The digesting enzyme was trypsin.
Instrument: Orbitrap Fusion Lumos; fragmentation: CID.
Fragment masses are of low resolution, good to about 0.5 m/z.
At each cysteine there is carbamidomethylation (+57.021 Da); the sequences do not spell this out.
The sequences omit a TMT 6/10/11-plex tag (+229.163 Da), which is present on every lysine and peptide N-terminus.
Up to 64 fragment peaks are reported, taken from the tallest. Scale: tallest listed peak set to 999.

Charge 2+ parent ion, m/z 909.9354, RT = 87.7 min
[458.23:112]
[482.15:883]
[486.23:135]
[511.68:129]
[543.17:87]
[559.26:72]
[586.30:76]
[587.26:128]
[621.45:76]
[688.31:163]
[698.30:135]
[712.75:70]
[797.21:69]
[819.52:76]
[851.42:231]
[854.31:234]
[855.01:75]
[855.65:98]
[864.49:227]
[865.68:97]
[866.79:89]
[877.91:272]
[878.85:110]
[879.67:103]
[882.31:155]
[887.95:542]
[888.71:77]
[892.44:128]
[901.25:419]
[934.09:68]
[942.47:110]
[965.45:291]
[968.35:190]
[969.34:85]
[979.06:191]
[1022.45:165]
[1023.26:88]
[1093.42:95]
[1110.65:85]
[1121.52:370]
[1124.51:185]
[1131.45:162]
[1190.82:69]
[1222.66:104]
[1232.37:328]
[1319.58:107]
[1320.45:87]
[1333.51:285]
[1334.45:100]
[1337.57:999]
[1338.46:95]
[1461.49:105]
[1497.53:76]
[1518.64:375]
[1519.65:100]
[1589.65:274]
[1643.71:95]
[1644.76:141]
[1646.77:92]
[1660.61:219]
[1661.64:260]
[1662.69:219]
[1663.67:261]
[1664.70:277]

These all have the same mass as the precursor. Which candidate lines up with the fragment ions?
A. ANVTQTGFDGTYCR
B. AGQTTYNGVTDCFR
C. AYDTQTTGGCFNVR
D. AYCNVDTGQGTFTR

B, sequence AGQTTYNGVTDCFR.

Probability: 99%
Fragment matches: 458.23 a3, 482.15 y3, 486.23 b3, 559.26 a4, 587.26 b4, 688.31 b5, 698.30 y5, 797.21 y6, 851.42 b6, 854.31 y7, 901.25 p-H2O^2, 965.45 b7, 968.35 y8, 969.34 y8 13C, 1022.45 b8, 1023.26 b8 13C, 1121.52 b9, 1131.45 y9, 1222.66 b10, 1232.37 y10, 1319.58 b11-H2O, 1320.45 b11-H2O 13C, 1333.51 y11, 1334.45 y11 13C, 1337.57 b11, 1338.46 b11 13C, 1461.49 y12, 1497.53 b12, 1518.64 y13, 1519.65 y13 13C, 1644.76 b13